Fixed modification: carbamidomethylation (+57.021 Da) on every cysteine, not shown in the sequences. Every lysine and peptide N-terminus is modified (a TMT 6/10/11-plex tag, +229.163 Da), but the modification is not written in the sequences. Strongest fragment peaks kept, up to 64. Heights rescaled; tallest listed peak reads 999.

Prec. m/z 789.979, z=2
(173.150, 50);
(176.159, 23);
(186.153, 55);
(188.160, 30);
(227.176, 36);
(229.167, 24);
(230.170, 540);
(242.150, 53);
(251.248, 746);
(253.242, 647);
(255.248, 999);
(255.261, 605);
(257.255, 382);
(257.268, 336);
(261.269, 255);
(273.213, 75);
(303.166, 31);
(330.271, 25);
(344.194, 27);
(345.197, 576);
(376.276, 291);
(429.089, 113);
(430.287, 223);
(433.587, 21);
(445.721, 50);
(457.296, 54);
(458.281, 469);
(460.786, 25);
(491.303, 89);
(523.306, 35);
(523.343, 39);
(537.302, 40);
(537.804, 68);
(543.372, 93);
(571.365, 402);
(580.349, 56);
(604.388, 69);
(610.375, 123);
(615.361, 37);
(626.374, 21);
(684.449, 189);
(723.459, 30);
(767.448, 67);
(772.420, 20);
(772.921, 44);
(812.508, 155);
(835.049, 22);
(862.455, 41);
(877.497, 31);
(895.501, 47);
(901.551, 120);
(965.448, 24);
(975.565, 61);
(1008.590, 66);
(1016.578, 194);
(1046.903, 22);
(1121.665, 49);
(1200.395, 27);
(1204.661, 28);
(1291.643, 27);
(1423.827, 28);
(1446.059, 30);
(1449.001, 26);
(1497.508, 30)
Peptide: DIIIQYLDK
Est. probability: 99%
Share of listed intensity explained: 37% | Bond coverage: 8 of 8 | Source protein: Zgc:162396 (A0A3Q2EH43) | Location: 28-36 | Measured neutral mass: 1577.943 Da
Peak labels:
| m/z | ion |
|---|---|
| 345.197 | b(1) |
| 230.170 | whole tag |
| 458.281 | b(2) |
| 571.365 | b(3) |
| 376.276 | y(1) |
| 430.287 | a(2) |
| 684.449 | b(4) |
| 812.508 | b(5) |
| 543.372 | a(3) |
| 491.303 | y(2) |
| 604.388 | y(3) |
| 767.448 | y(4) |
| 1008.590 | y(6) |
| 975.565 | b(6) |
| 1121.665 | y(7) |
| 895.501 | y(5) |
| 877.497 | y(5)-H2O |

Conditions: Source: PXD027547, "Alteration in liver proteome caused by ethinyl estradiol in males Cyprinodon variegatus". Source species: Cyprinodon variegatus. Conditions of this sample: run type: fraction series; material: liver; sex: male; TMT mix: 5 ethinyl estradiol 100 ng/L pools and 5 solvent control (DMSO) pools; time: 7 days exposure. Peptides were generated by digestion with trypsin. Acquired on LTQ Orbitrap Elite.